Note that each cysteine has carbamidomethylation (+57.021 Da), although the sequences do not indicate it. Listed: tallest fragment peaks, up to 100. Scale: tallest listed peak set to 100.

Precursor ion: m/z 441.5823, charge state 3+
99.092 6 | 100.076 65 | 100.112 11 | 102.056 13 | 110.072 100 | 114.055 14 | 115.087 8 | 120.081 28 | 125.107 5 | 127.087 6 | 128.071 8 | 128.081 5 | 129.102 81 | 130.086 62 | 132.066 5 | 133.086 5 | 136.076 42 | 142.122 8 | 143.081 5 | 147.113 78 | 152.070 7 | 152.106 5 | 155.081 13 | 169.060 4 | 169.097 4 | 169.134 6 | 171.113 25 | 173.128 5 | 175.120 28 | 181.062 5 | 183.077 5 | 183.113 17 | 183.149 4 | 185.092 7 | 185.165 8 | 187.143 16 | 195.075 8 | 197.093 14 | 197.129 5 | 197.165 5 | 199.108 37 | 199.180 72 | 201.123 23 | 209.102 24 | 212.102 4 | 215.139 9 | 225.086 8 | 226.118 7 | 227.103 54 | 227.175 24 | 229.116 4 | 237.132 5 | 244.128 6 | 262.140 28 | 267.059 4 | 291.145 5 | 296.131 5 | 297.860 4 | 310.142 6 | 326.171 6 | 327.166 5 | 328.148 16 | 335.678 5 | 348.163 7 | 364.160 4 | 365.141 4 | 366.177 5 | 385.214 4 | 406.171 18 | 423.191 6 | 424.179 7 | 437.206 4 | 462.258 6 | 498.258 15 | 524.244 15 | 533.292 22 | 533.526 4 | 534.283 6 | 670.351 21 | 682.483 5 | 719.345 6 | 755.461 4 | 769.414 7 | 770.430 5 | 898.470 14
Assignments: y1 = 147.113 | y2 = 262.140 | y4 = 462.258 | y5 = 533.292 | y6 = 670.351 | y6++ = 335.678 | y7 = 769.414 | y7++ = 385.214 | y8 = 898.470 | y9++ = 498.258 | b2 = 227.175 | y1-H2O = 129.102 | y1-NH3 = 130.086 | y2-H2O = 244.128 | y6-NH3++ = 327.166 | a2 = 199.180 | int PEV = 326.171 | int TPE = 328.148 | int EVH-H2O = 348.163 | int EVH = 366.177 | E immonium = 102.056 | H immonium = 110.072
Possible sequences:
- LLTPEVHASLDK	99%
Mods: none | Molecular formula: C59H99N15O19 | Calculated mass: 1321.7242 Da | Mass error: +0.7 ppm | Bonds covered: 9 of 11 | Measured neutral mass: 1321.725 Da | Stretches of unproven order: S9-L10

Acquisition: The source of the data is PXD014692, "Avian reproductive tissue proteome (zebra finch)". The sample was obtained from Taeniopygia guttata. Experimental condition: run type: fraction series; extract: RIPA buffer protein extract, SDS-PAGE in-gel tryptic digest. Enzyme: trypsin. Instrument used: Q Exactive. Fragmentation used: HCD.